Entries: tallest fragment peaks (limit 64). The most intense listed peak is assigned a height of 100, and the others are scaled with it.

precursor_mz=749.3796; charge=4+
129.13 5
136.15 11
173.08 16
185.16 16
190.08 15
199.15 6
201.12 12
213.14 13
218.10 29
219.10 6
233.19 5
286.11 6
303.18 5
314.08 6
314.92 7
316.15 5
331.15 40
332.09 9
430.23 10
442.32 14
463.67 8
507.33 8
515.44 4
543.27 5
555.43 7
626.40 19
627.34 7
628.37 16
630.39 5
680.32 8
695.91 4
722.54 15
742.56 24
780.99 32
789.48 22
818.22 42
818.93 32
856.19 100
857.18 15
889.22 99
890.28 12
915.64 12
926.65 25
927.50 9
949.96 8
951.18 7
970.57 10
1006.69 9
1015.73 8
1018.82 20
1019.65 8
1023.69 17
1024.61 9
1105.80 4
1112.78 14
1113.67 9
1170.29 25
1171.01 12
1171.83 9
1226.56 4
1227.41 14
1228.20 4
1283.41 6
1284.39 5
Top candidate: NCIVLIDSTPYRQWYESHYALPLGR 0.99
Modifications: none | Formula: C137H204N36O38S | Monoisotopic mass: 2993.4858 Da | Precursor mass error: +1.2 ppm | Share of listed intensity explained: 49% | Bond coverage: 13 of 24 | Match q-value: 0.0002 | Species: Mus musculus | Precursor neutral mass: 2993.489 Da
Peak identities: 136.15 -> Imm-Y, 173.08 -> y3²⁺, 190.08 -> a2, 201.12 -> b2-NH3, 218.10 -> b2, 303.18 -> a3, 331.15 -> b3, 430.23 -> b4, 442.32 -> y4, 507.33 -> y9²⁺, 543.27 -> b5, 555.43 -> y5, 626.40 -> y6, 627.34 -> y6 M+1, 628.37 -> a6, 789.48 -> y7, 818.22 -> y20³⁺, 856.19 -> y21³⁺, 926.65 -> y8 or y23³⁺, 1018.82 -> y16²⁺, 1112.78 -> y18²⁺, 1170.29 -> y19²⁺, 1226.56 -> y20²⁺, 1283.41 -> y21²⁺

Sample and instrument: The analysed material came from Mus musculus. Sample details: strain: TX1072 female embryonic stem cell line or derived clone; material: embryonic stem cell nuclear extract; extract: anti-FLAG immunoprecipitation, on-bead digest. Proteins were proteolysed with trypsin. How were the spectra acquired? On Orbitrap Fusion, using HCD. Fragments were measured at unit resolution, so match them within 0.5 m/z.